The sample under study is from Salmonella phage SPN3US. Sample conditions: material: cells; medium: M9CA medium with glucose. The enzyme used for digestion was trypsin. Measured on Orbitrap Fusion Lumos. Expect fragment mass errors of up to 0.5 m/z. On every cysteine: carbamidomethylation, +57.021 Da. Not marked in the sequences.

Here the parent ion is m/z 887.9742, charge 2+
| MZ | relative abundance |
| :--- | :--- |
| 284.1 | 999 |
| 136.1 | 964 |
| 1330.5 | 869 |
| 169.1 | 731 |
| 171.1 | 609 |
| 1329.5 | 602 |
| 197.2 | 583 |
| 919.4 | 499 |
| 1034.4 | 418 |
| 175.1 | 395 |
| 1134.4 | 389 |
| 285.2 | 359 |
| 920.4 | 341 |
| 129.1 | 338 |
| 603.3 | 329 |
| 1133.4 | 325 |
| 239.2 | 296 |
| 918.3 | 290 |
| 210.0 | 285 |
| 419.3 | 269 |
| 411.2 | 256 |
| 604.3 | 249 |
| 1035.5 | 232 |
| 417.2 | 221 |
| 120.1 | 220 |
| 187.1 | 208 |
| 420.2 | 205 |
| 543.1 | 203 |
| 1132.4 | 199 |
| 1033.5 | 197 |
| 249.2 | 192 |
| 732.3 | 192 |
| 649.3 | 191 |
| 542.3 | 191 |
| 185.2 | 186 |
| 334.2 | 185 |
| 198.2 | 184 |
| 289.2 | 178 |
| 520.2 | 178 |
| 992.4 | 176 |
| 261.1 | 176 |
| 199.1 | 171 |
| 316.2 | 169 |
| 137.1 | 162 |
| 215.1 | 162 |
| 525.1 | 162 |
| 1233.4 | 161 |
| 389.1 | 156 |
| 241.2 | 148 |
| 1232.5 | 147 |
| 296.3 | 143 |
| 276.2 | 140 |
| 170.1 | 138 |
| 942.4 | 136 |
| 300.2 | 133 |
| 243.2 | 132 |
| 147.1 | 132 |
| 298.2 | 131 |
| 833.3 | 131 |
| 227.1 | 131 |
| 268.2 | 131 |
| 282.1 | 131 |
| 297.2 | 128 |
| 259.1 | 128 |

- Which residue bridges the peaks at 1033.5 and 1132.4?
  The distance between the peaks is 98.9, which fits the residue mass of valine (V), 99.1.

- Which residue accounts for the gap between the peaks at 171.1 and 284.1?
  The separation is 113.0, consistent with leucine or isoleucine (L/I) at residue mass 113.1.

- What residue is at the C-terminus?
  Arginine, i.e. R.

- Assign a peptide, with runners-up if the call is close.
  LGLYPVVDSVEWIER
How sure: 99%

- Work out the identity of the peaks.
  136.1 [Y immonium] | 171.1 [b(2)] | 175.1 [y(1)] | 284.1 [b(3)] | 417.2 [y(3)] | 419.3 [a(4)] | 603.3 [y(4)] | 732.3 [y(5)] | 918.3 [y(7)] | 1033.5 [y(8)] | 1132.4 [y(9)]